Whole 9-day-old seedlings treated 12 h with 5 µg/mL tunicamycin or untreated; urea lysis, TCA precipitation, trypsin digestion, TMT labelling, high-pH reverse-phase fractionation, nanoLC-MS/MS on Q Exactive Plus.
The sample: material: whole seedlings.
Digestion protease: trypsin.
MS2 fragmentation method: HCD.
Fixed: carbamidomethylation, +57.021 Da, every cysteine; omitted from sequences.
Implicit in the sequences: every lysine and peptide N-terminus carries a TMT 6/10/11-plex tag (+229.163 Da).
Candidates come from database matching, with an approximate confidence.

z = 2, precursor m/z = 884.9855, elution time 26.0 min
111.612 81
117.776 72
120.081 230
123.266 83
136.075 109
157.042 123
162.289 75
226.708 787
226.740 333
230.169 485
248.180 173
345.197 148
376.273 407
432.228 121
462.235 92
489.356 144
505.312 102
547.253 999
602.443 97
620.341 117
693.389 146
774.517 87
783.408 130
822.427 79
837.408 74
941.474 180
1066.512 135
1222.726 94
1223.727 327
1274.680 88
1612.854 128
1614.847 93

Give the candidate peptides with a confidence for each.
DSDPTYSATLLK [99%]

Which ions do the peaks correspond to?
547.253 b3, 230.169 intact tag, 376.273 y1, 345.197 b1, 489.356 y2, 432.228 b2, 136.075 imm Y, 602.443 y3, 1222.726 y9, 774.517 y5

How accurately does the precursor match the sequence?
Since the calculated m/z is 884.9903, the error works out to -5.4 ppm.

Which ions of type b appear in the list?
b1, b2 and b3.

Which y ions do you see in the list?
y1, y2, y3, y5 and y9.